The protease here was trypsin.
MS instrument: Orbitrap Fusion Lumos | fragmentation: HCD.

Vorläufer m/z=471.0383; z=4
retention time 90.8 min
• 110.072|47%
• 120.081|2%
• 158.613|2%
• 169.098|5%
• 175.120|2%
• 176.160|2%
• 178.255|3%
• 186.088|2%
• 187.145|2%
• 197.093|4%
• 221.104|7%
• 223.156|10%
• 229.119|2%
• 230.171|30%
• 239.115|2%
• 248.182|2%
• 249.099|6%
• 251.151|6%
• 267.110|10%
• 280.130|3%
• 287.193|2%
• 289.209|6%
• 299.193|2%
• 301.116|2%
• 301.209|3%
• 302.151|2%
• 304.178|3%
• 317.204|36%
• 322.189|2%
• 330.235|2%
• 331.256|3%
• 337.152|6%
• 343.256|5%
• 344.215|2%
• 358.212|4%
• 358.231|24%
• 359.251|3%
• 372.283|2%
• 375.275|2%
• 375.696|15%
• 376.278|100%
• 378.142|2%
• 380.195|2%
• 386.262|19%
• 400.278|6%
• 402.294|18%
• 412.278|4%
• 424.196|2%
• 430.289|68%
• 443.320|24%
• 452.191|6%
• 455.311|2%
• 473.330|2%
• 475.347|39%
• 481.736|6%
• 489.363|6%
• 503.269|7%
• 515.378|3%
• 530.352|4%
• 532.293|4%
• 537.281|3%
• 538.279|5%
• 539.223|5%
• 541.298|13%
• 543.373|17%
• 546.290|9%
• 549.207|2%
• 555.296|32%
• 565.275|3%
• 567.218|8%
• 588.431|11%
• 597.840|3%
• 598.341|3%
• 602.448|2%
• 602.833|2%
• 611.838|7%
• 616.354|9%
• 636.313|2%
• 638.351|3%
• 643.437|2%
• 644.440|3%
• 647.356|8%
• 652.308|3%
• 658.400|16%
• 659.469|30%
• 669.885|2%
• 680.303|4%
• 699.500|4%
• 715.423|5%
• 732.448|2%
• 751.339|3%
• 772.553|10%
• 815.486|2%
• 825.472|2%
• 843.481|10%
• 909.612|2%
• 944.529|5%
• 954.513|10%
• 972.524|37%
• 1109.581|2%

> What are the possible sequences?
[+229.1629]-SLLDGQEHIALVK[+229.1629]
Est. probability: 99%
Lower-ranked matches: nothing close

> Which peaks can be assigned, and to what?
y1+ (376.28); b2+ (430.29); Imm-H (110.07); y2+ (475.35); b7+ (972.52); b1+ (317.20); b8++ (555.30); y4+ (659.47); tag ion (230.17); a2+ (402.29); b3+ (543.37); b4+ (658.40); y3+ (588.43); y5+ (772.55); b7-H2O+ (954.51); internal-HI-CO (223.16); internal-EH (267.11); b6+ (843.48); b8-H2O++ (546.29); b10++ (647.36); b9++ (611.84); a1+ (289.21); internal-GQEH (452.19); internal-EH-H2O (249.10); internal-HI (251.15); b5+ (715.42); a7+ (944.53); b2-H2O+ (412.28); y1-NH3+ (359.25); b10-H2O++ (638.35); a3+ (515.38); internal-GQ (186.09); a6+ (815.49); internal-DGQ (301.12); y6+ (909.61); internal-EH-CO (239.12); internal-EHI (380.20); b9-H2O++ (602.83); y10++ (669.89); b6-H2O+ (825.47); internal-HIA (322.19); internal-LD (229.12); y4++ (330.24); b8+ (1109.58); y6++ (455.31)

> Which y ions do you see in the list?
y1, y2, y3, y4, y5, y6 and y10.

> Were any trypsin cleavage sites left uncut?
Zero.